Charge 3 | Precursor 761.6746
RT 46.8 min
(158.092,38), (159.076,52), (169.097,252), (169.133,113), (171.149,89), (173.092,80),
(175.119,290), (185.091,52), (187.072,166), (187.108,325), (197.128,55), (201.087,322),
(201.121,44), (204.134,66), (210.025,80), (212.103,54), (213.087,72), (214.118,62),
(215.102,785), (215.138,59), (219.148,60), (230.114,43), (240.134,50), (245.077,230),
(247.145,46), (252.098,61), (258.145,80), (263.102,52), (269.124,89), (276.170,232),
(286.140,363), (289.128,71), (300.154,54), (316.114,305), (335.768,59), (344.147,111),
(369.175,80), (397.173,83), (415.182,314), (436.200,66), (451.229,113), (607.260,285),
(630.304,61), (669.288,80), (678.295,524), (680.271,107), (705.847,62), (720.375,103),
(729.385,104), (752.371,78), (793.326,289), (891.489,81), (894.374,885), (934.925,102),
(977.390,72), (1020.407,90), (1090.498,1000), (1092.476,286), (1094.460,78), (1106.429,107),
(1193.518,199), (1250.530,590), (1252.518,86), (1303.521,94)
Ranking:
* VDAEVDEFKC[Carbamidomethyl]PVTDANC[Carbamidomethyl]TGR [99%]
Calculated monoisotopic mass: 2281.9943 Da | Precursor mass error: +3.3 ppm | Bonds covered: 11 of 19 | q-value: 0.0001 | Order not fixed by the main ion series: V5-K9, P11-V12, N16-G19
Explained peaks:
ion	m/z
y10	1090.50
y8	894.37
b2	215.10
y11	1250.53
y6	678.30
b3	286.14
a2	187.11
int. AE	201.09
b4	415.18
int. DAE	316.11
y1	175.12
y7	793.33
y19²⁺	1092.48
y5	607.26
int. FK	276.17
int. DE	245.08
b10	1193.52
int. DA	187.07
int. PV-CO	169.13
int. EVD	344.15
y16²⁺	934.93
y7²⁺	397.17
a3	258.15
int. AE-CO	173.09
int. FKC[Carbamidomethyl]	436.20
int. PV	197.13
int. AEV	300.15
int. TG	159.08
int. VT	201.12
y1-NH3	158.09

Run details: The digest was prepared with trypsin. The instrument was Q Exactive.